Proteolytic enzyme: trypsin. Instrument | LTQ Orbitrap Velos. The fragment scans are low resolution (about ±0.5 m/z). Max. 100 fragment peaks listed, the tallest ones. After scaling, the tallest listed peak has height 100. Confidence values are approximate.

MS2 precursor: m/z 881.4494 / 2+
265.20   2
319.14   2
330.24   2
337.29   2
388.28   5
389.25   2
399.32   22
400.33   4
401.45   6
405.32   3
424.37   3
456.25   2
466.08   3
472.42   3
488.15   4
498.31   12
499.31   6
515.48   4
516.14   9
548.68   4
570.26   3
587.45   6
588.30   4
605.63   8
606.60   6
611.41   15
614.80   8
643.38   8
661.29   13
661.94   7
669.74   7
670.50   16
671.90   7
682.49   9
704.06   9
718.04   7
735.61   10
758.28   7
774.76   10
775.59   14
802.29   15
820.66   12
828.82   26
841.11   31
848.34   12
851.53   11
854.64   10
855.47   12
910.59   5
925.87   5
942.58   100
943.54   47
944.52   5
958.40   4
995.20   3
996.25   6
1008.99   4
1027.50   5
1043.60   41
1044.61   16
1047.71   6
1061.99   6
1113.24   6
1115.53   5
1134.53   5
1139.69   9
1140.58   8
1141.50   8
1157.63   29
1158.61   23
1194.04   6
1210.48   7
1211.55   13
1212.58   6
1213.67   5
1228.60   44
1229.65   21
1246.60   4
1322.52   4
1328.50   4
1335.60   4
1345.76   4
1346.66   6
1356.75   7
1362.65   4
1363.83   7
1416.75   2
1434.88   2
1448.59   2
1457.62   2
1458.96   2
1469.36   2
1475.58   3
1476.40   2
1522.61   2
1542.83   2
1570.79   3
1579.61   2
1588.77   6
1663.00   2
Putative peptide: EYLQANTPYALVSHR (very high, 99%)
Modified residues: none | Formula: C79H120N22O24 | Theoretical neutral mass: 1760.8846 Da | Bond coverage: 10 of 14 | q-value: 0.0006 | Order not shown by the fragments: E1-Y2, P8-Y9, S13-R15
Labelled peaks: 265.20 is a2, 388.28 is b3-H2O, 399.32 is y3, 400.33 is y3 M+1, 498.31 is y4, 516.14 is b4-H2O, 587.45 is b5-H2O, 611.41 is y5, 614.80 is y11(2+), 682.49 is y6, 735.61 is y13(2+), 942.58 is y8, 943.54 is y8 M+1, 1043.60 is y9, 1044.61 is y9 M+1, 1134.53 is b10-NH3, 1139.69 is y10-H2O, 1157.63 is y10, 1158.61 is y10 M+1, 1228.60 is y11, 1229.65 is y11 M+1, 1246.60 is b11-H2O, 1345.76 is b12-H2O, 1346.66 is b12-NH3, 1356.75 is y12, 1363.83 is b12, 1570.79 is b14-NH3